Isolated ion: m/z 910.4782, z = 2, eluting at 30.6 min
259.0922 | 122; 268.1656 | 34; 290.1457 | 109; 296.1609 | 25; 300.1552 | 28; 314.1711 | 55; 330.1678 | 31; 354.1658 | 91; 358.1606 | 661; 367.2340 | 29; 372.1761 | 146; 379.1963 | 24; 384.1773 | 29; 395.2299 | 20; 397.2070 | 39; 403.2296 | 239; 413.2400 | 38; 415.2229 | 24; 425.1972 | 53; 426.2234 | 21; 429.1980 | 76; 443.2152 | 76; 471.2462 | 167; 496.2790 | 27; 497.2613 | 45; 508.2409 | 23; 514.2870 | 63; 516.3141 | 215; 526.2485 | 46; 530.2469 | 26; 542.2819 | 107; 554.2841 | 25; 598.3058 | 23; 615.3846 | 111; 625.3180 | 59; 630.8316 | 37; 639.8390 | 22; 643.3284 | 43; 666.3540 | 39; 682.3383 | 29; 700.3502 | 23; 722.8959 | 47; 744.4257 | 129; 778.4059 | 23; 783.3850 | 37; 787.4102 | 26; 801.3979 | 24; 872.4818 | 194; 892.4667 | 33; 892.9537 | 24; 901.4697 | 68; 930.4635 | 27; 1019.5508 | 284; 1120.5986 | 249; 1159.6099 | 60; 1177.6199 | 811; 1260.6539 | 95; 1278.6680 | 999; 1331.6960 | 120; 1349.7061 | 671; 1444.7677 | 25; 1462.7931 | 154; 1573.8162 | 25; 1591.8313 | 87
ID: VEELATGTFQEVILDR - 0.99
PTMs: none | Chemical formula: C80H130N20O28 | Calculated mass: 1818.9363 Da | Error: +3.0 ppm | Share of listed intensity explained: 90% | Bonds covered: 13 of 15 | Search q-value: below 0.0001 | Species: Myxococcus xanthus
Annotation:
  1278.67 y11
  1177.62 y10
  1349.71 y12
  358.16 b3
  1019.55 y8
  1120.60 y9
  403.23 y3
  516.31 y4
  872.48 y7
  471.25 b4
  1462.79 y13
  372.18 int EEL
  744.43 y6
  259.09 int EE
  1331.70 y12-H2O
  615.38 y5
  290.15 y2
  542.28 b5
  1260.65 y11-H2O
  354.17 int EEL-H2O
  1591.83 y14
  443.22 int EELA
  901.47 precursor-H2O++
  514.29 a5
  1159.61 y10-H2O
  625.32 b6-H2O
  314.17 int ELA
  722.90 y13-H2O++
  643.33 b6
  666.35 y12-H2O++
  630.83 y11-H2O++
  783.39 b8-H2O
  330.17 a3
  682.34 b7-H2O
  930.46 b9-H2O
  787.41 y14-H2O++
  1444.77 y13-H2O
  296.16 int ELA-H2O
  1573.82 y14-H2O
  801.40 b8
  700.35 b7
  639.84 y11++

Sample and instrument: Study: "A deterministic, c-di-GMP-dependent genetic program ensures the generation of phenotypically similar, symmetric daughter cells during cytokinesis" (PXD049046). The sample was sourced from Myxococcus xanthus. Conditions of this sample: material: cells; treatment: biotin 100 µM and cephalexin 35 µg/ml; time: 4 h; medium: 1% CTT liquid medium; extract: streptavidin enrichment of biotinylated proteins, on-bead tryptic digest. Proteins were cut into peptides with trypsin. Instrument and fragmentation method: Orbitrap Exploris 480, HCD.